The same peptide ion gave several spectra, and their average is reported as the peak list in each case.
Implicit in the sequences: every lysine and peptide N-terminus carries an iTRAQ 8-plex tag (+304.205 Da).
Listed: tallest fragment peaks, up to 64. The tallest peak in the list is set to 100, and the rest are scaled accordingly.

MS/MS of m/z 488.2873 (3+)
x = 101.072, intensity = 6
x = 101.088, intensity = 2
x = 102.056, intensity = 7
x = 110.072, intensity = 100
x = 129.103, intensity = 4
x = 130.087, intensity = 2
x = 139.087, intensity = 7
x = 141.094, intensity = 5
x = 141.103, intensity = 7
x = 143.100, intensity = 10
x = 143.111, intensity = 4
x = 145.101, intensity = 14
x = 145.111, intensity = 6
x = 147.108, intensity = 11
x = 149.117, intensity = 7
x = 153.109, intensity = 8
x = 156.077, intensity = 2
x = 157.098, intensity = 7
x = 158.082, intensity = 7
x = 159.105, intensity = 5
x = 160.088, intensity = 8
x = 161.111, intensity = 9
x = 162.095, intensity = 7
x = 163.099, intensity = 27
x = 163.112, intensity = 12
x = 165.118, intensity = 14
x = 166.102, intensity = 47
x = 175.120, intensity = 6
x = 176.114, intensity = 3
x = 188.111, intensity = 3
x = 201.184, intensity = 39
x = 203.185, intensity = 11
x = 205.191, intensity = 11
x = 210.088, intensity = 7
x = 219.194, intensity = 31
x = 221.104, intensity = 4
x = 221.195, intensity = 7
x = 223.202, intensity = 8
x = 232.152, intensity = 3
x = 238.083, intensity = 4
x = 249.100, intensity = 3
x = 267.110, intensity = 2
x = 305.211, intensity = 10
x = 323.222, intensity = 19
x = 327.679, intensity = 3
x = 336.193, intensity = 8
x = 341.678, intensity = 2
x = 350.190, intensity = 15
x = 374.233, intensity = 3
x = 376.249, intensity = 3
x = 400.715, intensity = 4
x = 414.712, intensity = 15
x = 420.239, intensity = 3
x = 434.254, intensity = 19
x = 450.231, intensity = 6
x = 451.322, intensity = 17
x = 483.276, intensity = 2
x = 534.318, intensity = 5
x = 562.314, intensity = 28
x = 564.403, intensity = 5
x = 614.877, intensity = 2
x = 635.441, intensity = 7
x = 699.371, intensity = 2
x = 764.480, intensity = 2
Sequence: EQHEALK
Reliability: 99%
Modifications: only the fixed ones; Calculated mass: 1461.8401 Da; Bond coverage: 6 of 6; Source protein: RNA polymerase-associated protein RapA (rapA, P60240); Organism: Escherichia coli; Residues the ladder does not order: none
Assigned peaks: {"y(1) +K": 451.32, "y(2) +L": 564.40, "y(3) +A": 635.44, "y(4) +E": 764.48, "b(1) +E": 434.25, "b(2) +Q": 562.31, "b(3) +H": 699.37, "b(3)^2+": 350.19, "b(4)^2+ +E": 414.71, "b(5)^2+ +A": 450.23, "y(4)-NH3^2+": 374.23, "b(3)-NH3^2+": 341.68, "a(2)": 534.32, "immonium Q": 101.07, "immonium E": 102.06, "immonium H": 110.07, "tag ion": 305.21}

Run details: Organism: Escherichia coli. Method used for fragmentation: HCD.